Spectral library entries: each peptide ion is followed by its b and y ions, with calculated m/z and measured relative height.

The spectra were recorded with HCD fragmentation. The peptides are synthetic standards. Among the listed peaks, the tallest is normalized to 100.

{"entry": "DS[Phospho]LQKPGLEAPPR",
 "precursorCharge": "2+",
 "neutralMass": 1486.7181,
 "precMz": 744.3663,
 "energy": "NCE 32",
 "Mz": [175.12,369.22,418.73,440.26,482.78,546.81,569.30,603.35,682.39,686.85,739.41,836.46,964.56,1092.62],
 "int": [1.0,7.0,2.0,9.0,8.0,1.0,3.0,1.0,1.0,9.0,5.0,100.0,14.0,4.0],
 "assignment": ["y1","y3","y8++","y4","y9++","y10++","y5","y11++","y6","y12++","y7","y8","y9","y10"]}

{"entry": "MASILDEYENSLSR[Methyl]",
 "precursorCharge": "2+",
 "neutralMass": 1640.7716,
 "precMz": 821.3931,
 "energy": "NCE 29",
 "Mz": [189.13,203.08,276.17,290.12,403.20,476.28,590.33,719.37,720.35,882.43,1011.47,1126.50,1239.59,1352.67,1439.70],
 "int": [3.0,19.0,9.0,26.0,15.0,3.0,15.0,26.0,4.0,42.0,36.0,100.0,87.0,8.0,9.0],
 "assignment": ["y1","b2","y2","b3","b4","y4","y5","y6","y12++","y7","y8","y9","y10","y11","y12"]}

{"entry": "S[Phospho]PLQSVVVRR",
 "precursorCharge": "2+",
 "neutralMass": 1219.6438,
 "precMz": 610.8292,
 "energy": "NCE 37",
 "Mz": [175.12,331.22,358.23,378.14,422.26,430.29,478.80,527.33,529.36,628.43,715.46,843.52,956.60],
 "int": [45.0,3.0,3.0,5.0,16.0,3.0,13.0,100.0,7.0,5.0,17.0,32.0,4.0],
 "assignment": ["y1","y2","y6++","b3","y7++","y3","y8++","y9++","y4","y5","y6","y7","y8"]}

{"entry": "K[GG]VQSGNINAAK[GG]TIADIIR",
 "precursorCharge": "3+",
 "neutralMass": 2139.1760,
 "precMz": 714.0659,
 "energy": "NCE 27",
 "Mz": [175.12,288.20,342.21,364.69,401.29,421.23,470.27,478.25,513.77,516.31,522.31,549.29,557.30,557.83,587.35,593.35,614.33,650.37,670.36,700.44,706.91,720.88,728.37,763.94,777.42,792.45,801.48,812.94,835.96,841.45,870.46,899.99,927.00,949.53,955.50,983.54,1026.53,1043.62,1097.57,1114.66,1185.69,1299.74],
 "int": [9.0,7.0,26.0,1.0,15.0,3.0,18.0,9.0,18.0,17.0,25.0,1.0,5.0,16.0,50.0,11.0,5.0,12.0,18.0,42.0,7.0,8.0,18.0,4.0,5.0,7.0,100.0,2.0,20.0,17.0,7.0,26.0,3.0,6.0,12.0,4.0,13.0,33.0,15.0,27.0,12.0,12.0],
 "assignment": ["y1","y2","b2","b6++","y3","b7++","b3","b8++","b9++","y4","y8++","b10++","b4","y9++","y5","y10++","b5","y11++","b11++","y6","y12++","b12++","b6","y13++","b13++","y14++","y7","b14++","y15++","b7","b15++","y16++","b16++","y17++","b8","b17++","b9","y8","b10","y9","y10","y11"]}

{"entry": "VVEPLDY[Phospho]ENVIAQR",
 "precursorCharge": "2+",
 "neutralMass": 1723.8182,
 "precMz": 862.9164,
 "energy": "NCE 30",
 "Mz": [175.12,199.14,303.18,328.19,374.21,425.24,487.30,586.37,650.80,699.33,700.41,763.85,829.45,1072.48,1187.51,1300.59,1397.65,1526.69],
 "int": [7.0,17.0,5.0,3.0,24.0,1.0,19.0,3.0,3.0,100.0,8.0,3.0,10.0,11.0,27.0,9.0,25.0,1.0],
 "assignment": ["y1","b2","y2","b3","y3","b4","y4","y5","y10++","y11++","y6","y12++","y7","y8","y9","y10","y11","y12"]}

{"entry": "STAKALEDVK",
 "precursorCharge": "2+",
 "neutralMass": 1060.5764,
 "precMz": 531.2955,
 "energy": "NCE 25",
 "Mz": [147.11,189.09,246.18,260.12,361.21,388.22,401.74,408.71,437.26,459.26,487.78,490.25,572.34,603.33,674.37,701.38,802.47,816.41,873.50,915.48],
 "int": [21.0,7.0,100.0,1.0,7.0,4.0,6.0,1.0,19.0,6.0,6.0,4.0,5.0,7.0,25.0,4.0,10.0,88.0,13.0,11.0],
 "assignment": ["y1","b2","y2","b3","y3","b4","y7++","b8++","y8++","b5","y9++","y4","b6","y5","y6","b7","y7","b8","y8","b9"]}

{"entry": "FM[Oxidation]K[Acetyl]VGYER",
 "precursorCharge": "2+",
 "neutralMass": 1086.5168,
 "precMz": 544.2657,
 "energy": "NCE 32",
 "Mz": [175.12,295.11,304.16,397.21,465.22,467.22,470.73,524.25,564.29,623.31,793.42,940.46],
 "int": [19.0,17.0,7.0,6.0,32.0,7.0,20.0,92.0,4.0,65.0,100.0,6.0],
 "assignment": ["y1","b2","y2","y6++","b3","y3","y7++","y4","b4","y5","y6","y7"]}

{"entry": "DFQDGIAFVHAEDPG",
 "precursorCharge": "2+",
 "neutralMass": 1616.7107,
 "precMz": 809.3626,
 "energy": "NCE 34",
 "Mz": [173.09,263.10,288.12,391.16,506.19,563.21,625.26,676.29,724.33,747.33,871.39,894.40,942.43,1112.54,1130.53,1201.56,1227.56,1330.61,1445.63],
 "int": [100.0,26.0,20.0,15.0,5.0,15.0,35.0,4.0,10.0,4.0,8.0,2.0,22.0,8.0,3.0,2.0,10.0,4.0,9.0],
 "assignment": ["y2","b2","y3","b3","b4","b5","y6","b6","y7","b7","y8","b8","y9","y11","b10","b11","y12","b12","b13"]}

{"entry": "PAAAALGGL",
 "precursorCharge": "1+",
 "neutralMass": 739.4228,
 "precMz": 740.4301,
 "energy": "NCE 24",
 "Mz": [132.10,169.10,240.13,311.17,359.23,382.21,430.27,495.29,501.30,552.31,572.34,609.34],
 "int": [1.0,2.0,6.0,19.0,2.0,60.0,9.0,100.0,9.0,39.0,8.0,25.0],
 "assignment": ["y1","b2","b3","b4","y4","b5","y5","b6","y6","b7","y7","b8"]}

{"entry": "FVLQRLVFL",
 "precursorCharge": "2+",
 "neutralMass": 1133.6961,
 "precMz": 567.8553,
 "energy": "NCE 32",
 "Mz": [132.10,247.14,279.17,322.70,360.23,379.24,644.39,647.42,757.47,775.48,856.54,888.57,987.63,1003.61],
 "int": [8.0,25.0,33.0,7.0,2.0,4.0,15.0,7.0,29.0,27.0,48.0,100.0,9.0,9.0],
 "assignment": ["y1","b2","y2","b5++","b3","b6++","b5","y5","b6","y6","b7","y7","y8","b8"]}

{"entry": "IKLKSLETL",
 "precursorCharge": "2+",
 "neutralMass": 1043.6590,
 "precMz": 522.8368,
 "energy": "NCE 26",
 "Mz": [132.10,233.15,242.19,355.27,362.19,406.77,457.29,466.29,483.37,562.31,570.40,683.48,690.40,803.49,812.52,913.57,931.58],
 "int": [23.0,54.0,38.0,9.0,5.0,6.0,55.0,58.0,8.0,5.0,3.0,7.0,17.0,100.0,41.0,24.0,16.0],
 "assignment": ["y1","y2","b2","b3","y3","b7++","b8++","y8++","b4","y5","b5","b6","y6","y7","b7","b8","y8"]}

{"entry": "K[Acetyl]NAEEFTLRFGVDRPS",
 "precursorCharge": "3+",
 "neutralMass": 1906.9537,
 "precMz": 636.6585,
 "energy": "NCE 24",
 "Mz": [285.16,356.19,359.20,467.25,485.24,523.79,566.29,574.31,614.28,630.32,647.85,712.37,775.39,776.89,777.39,812.41,869.43],
 "int": [22.0,9.0,3.0,3.0,3.0,3.0,3.0,7.0,2.0,3.0,18.0,28.0,2.0,41.0,18.0,100.0,44.0],
 "assignment": ["b2","b3","y3","y8++","b4","y9++","b9++","y10++","b5","y6","y11++","y12++","b13++","y13++","y7","y14++","y15++"]}

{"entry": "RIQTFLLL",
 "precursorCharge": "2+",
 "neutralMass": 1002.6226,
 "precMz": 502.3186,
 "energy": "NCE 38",
 "Mz": [132.10,245.19,398.25,499.30,646.37,759.45,872.54],
 "int": [27.0,23.0,9.0,36.0,86.0,100.0,16.0],
 "assignment": ["y1","y2","b3","b4","b5","b6","b7"]}

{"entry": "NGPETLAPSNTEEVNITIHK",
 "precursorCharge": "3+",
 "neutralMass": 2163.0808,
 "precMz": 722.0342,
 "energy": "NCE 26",
 "Mz": [147.11,172.07,269.12,284.17,397.26,398.17,412.75,477.27,498.30,499.21,592.32,611.39,612.30,649.34,683.34,692.86,725.43,741.38,776.90,824.50,833.44,867.42,883.97,948.49,953.54,981.46,997.02,1082.58,1183.63,1384.71,1481.76],
 "int": [4.0,4.0,5.0,8.0,2.0,4.0,3.0,1.0,9.0,2.0,3.0,3.0,3.0,3.0,6.0,2.0,11.0,100.0,74.0,9.0,20.0,1.0,18.0,4.0,11.0,1.0,5.0,8.0,4.0,2.0,5.0],
 "assignment": ["y1","b2","b3","y2","y3","b4","y7++","y8++","y4","b5","y10++","y5","b6","y11++","b7","y12++","y6","y13++","y14++","y7","y15++","b9","y16++","y17++","y8","b10","y18++","y9","y10","y12","y13"]}